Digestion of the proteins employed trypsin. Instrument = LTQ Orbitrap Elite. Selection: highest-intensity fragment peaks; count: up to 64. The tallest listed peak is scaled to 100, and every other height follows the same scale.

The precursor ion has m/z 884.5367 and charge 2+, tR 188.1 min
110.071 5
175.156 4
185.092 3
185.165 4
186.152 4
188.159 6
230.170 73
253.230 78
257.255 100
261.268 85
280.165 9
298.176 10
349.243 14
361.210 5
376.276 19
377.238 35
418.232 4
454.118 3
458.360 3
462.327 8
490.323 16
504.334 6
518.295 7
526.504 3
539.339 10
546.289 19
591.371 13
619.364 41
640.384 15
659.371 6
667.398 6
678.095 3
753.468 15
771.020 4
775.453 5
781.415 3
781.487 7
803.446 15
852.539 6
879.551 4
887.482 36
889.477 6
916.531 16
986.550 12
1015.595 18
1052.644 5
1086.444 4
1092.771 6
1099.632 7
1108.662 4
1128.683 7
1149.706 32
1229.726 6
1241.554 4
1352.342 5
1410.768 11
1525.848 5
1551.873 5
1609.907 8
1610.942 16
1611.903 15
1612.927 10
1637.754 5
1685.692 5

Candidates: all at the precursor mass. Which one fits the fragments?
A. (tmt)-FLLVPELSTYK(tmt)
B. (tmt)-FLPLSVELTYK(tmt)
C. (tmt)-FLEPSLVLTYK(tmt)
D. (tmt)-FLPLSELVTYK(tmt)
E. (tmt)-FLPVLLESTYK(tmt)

C fits best. Counting the matched b and y ions gives 7 for A, 9 for B, 15 for C, 9 for D and 7 for E.

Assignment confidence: high, 99%
Peaks accounted for: y1 (376.276), y2 (539.339), y3 (640.384), y4 (753.468), y5 (852.539), y7 (1052.644), y8 (1149.706), b1 (377.238), b2 (490.323), b3 (619.364), b5 (803.446), b6 (916.531), b7 (1015.595), b8 (1128.683), b9 (1229.726), a1 (349.243), a2 (462.327), a3 (591.371), a5 (775.453), int(PSL-H2O) (280.165), int(PSL) (298.176), cleaved tag (230.170)